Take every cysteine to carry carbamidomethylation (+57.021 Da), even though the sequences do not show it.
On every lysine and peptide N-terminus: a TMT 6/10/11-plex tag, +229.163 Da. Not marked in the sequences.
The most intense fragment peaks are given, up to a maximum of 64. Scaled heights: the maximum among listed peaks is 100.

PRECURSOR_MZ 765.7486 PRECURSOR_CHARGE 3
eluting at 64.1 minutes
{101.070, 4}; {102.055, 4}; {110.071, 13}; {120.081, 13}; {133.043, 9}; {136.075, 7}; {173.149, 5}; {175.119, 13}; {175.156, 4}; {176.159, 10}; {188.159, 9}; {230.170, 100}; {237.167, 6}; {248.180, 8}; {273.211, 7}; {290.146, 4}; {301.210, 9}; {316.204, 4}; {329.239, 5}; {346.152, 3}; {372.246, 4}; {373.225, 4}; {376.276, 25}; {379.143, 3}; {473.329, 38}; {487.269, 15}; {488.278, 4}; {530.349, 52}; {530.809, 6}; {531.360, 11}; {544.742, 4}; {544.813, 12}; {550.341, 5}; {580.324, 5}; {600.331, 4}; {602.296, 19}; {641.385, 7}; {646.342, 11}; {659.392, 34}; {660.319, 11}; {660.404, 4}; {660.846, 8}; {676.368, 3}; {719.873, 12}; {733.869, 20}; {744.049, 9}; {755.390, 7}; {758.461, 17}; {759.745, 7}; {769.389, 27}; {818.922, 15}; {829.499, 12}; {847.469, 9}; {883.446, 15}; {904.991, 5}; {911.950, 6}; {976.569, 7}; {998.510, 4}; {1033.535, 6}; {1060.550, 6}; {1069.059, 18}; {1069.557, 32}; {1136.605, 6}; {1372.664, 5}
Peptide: AADDKEACFAVEGPK, confident
Modifications: only the fixed ones
Elemental formula: C92[13C]12H166N21[15N]3O31S
Precursor mass error: +2.4 ppm
Matched intensity: 66%
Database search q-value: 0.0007
Protein: Albumin (ALB, P02769)
Species: Bos taurus
Observed mass: 2294.224 Da
Order taken from the database: K5-A7
Peak annotations:
{101.070, 4} <n/a>; {102.055, 4} <E immonium>; {110.071, 13} <n/a>; {120.081, 13} <F immonium>; {133.043, 9} <C(cam) immonium>; {136.075, 7} <n/a>; {173.149, 5} <n/a>; {175.119, 13} <n/a>; {175.156, 4} <n/a>; {176.159, 10} <n/a>; {188.159, 9} <n/a>; {230.170, 100} <whole tag>; {237.167, 6} <y2++>; {248.180, 8} <n/a>; {273.211, 7} <a1+>; {290.146, 4} <n/a>; {301.210, 9} <b1+>; {316.204, 4} <n/a>; {329.239, 5} <n/a>; {346.152, 3} <n/a>; {372.246, 4} <b2+>; {373.225, 4} <n/a>; {376.276, 25} <y1+>; {379.143, 3} <internal-ACF>; {473.329, 38} <y2+>; {487.269, 15} <b3+>; {488.278, 4} <n/a>; {530.349, 52} <y3+>; {530.809, 6} <n/a>; {531.360, 11} <n/a>; {544.742, 4} <n/a>; {544.813, 12} <n/a>; {550.341, 5} <n/a>; {580.324, 5} <b7++>; {600.331, 4} <n/a>; {602.296, 19} <b4+>; {641.385, 7} <y4-H2O+>; {646.342, 11} <n/a>; {659.392, 34} <y4+>; {660.319, 11} <y10-NH3++>; {660.404, 4} <n/a>; {660.846, 8} <n/a>; {676.368, 3} <n/a>; {719.873, 12} <n/a>; {733.869, 20} <b9++>; {744.049, 9} <n/a>; {755.390, 7} <n/a>; {758.461, 17} <y5+>; {759.745, 7} <p-H2O+++>; {769.389, 27} <b10++>; {818.922, 15} <b11++>; {829.499, 12} <y6+>; {847.469, 9} <y11++>; {883.446, 15} <b12++>; {904.991, 5} <y12++>; {911.950, 6} <b13++>; {976.569, 7} <y7+>; {998.510, 4} <n/a>; {1033.535, 6} <n/a>; {1060.550, 6} <n/a>; {1069.059, 18} <n/a>; {1069.557, 32} <n/a>; {1136.605, 6} <y8+>; {1372.664, 5} <n/a>

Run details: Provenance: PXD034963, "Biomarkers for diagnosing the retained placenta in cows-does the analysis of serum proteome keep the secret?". In terms of species, the sample is from Bos taurus. Recorded for this sample: material: serum; time: 12-24 h after calving; mixed groups: retained placenta and physiologic puerperium samples plus pooled internal standard. The protein sample was treated with trypsin for digestion. Acquisition instrument: Q Exactive.